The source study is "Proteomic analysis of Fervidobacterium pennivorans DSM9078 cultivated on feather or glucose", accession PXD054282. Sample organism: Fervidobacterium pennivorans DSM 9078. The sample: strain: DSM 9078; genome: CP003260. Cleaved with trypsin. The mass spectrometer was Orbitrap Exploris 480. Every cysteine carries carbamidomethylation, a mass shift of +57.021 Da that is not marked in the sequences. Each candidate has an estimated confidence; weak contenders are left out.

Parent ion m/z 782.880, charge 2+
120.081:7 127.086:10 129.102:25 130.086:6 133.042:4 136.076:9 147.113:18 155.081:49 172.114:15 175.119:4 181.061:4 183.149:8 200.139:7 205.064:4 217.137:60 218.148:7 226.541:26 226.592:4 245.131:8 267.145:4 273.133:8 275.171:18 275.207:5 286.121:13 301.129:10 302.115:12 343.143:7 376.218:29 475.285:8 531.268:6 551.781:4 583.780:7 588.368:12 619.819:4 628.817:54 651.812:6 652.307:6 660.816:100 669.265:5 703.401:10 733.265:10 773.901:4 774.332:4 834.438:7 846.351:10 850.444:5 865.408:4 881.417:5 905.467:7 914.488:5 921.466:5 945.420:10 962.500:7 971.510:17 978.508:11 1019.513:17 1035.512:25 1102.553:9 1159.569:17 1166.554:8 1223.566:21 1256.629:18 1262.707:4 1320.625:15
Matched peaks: {"147.113": "y(1)", "218.148": "y(2)", "275.171": "y(3)", "376.218": "y(4)", "475.285": "y(5)", "588.368": "y(6)", "703.401": "y(7)", "834.438": "y(8)", "905.467": "y(9)", "962.500": "y(10)", "1019.513": "y(11)", "1166.554": "y(12)", "583.780": "y(12)++", "1223.566": "y(13)", "1320.625": "y(14)", "660.816": "y(14)++", "245.131": "b(2)", "129.102": "y(1)-H2O", "130.086": "y(1)-NH3", "200.139": "y(2)-H2O", "1102.553": "y(12)-CH4SO", "551.781": "y(12)-CH4SO++", "1159.569": "y(13)-CH4SO", "1256.629": "y(14)-CH4SO", "628.817": "y(14)-CH4SO++", "651.812": "y(14)-H2O++", "652.307": "y(14)-NH3++", "217.137": "a(2)", "127.086": "internal PG-CO", "155.081": "internal PG", "205.064": "internal GM[Oxidation]", "302.115": "internal PGM[Oxidation]"}
Candidate: MIPGM[Oxidation]GGAMDLVTGAK (highly likely, 95%)
Calculated mass: 1563.7459 Da; Bonds covered: 14 of 15; Source protein: 3-oxoacid CoA-transferase, B subunit (Ferpe_0537, H9UAY2); Species: Fervidobacterium pennivorans